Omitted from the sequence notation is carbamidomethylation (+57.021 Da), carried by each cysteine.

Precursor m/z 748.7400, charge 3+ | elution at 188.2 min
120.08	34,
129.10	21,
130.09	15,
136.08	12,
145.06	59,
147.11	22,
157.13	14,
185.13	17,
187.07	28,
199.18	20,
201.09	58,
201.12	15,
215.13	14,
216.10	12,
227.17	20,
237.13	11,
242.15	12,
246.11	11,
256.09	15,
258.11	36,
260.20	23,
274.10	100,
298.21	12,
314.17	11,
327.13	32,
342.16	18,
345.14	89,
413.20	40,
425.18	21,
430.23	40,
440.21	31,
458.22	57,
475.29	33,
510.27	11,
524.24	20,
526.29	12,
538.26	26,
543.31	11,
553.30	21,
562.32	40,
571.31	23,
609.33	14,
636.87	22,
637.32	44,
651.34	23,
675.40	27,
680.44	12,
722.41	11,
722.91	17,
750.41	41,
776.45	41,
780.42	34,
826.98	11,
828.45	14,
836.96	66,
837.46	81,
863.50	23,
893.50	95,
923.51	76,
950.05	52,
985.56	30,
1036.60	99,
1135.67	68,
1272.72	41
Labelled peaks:
imm. F	120.08
y1-H2O	129.10
y1-NH3	130.09
b2	145.06
y1	147.11
int(AL-CO)	157.13
int(AL)	185.13
int(GE)	187.07
int(LL-CO)	199.18
int(EA)	201.09
int(LS)	201.12
int(SQ)	216.10
int(LL)	227.17
int(HV)	237.13
int(QI)	242.15
a3	246.11
b3-H2O	256.09
int(GEA)	258.11
y2	260.20
b3	274.10
int(ALL)	298.21
int(EAL)	314.17
b4-H2O	327.13
b4	345.14
int(DTAH)	425.18
a5	430.23
b5-H2O	440.21
b5	458.22
y4	475.29
a6	543.31
b6-H2O	553.30
y5	562.32
b6	571.31
y11²⁺	636.87
y6	675.40
y13²⁺	722.91
y7	776.45
y14²⁺	780.42
y15-NH3²⁺	828.45
y15²⁺	836.96
y15²⁺+i	837.46
y16²⁺	893.50
y8	923.51
y17²⁺	950.05
y18²⁺	985.56
y9	1036.60
y10	1135.67
y11	1272.72
Rank 1: SGEALLLDTAHVLFTLSSQIK with an M+1 precursor
Est. probability: 0.90
PTMs: none
Chemical formula: C101H167N25O32
Source protein: tRNA (32-2'-O)-methyltransferase regulator THADA (THADA, Q6YHU6)
Residues: 328-348
Species: Homo sapiens
Neutral mass: 2243.198 Da (M+1 peak)
Stretches of unproven order: S1-G2, T9-A10, S18-Q19

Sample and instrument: Species: Homo sapiens. Sample details: run type: fraction series; strain: HEK293; material: cells; dose: 1 mg peptide; fraction: 03. Proteolytic enzyme: trypsin. For these spectra the fragmentation method was HCD.